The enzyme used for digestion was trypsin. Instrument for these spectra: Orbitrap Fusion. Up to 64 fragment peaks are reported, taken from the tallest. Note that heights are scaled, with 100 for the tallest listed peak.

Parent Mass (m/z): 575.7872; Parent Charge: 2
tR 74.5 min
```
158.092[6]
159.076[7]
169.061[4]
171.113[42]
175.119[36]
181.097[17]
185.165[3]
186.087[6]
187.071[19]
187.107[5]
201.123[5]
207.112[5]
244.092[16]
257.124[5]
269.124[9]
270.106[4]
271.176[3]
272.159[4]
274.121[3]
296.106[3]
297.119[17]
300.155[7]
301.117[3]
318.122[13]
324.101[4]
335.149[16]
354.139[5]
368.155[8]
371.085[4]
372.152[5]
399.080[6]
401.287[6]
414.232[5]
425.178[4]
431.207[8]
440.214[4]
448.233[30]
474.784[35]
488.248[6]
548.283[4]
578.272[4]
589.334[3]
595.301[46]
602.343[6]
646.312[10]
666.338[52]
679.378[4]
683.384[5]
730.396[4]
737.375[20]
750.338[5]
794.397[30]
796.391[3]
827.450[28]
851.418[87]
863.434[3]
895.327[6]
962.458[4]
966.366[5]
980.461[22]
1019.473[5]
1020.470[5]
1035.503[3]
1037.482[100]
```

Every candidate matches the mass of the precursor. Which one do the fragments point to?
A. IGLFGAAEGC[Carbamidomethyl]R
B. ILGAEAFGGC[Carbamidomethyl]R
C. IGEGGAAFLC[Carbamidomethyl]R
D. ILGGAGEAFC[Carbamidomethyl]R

C, which is IGEGGAAFLC[Carbamidomethyl]R. Counting the matched b and y ions gives 5 for A, 3 for B, 12 for C and 3 for D.

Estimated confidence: 99%
What each peak is: y1-NH3+ = 158.092, int. GE-CO = 159.076, int. GE-H2O = 169.061, b2+ = 171.113, y1+ = 175.119, int. GGA = 186.087, int. GE = 187.071, int. GEG = 244.092, int. GGAA = 257.124, a3+ = 272.159, int. LC[Carbamidomethyl] = 274.121, b3+ = 300.155, y2-NH3+ = 318.122, y2+ = 335.149, y3-NH3+ = 431.207, y3+ = 448.233, y4-NH3+ = 578.272, y4+ = 595.301, y5+ = 666.338, y6+ = 737.375, y7+ = 794.397, y8+ = 851.418, y9-H2O+ = 962.458, y9+ = 980.461, y10-H2O+ = 1019.473, y10-H2O+ M+1 = 1020.470, y10+ = 1037.482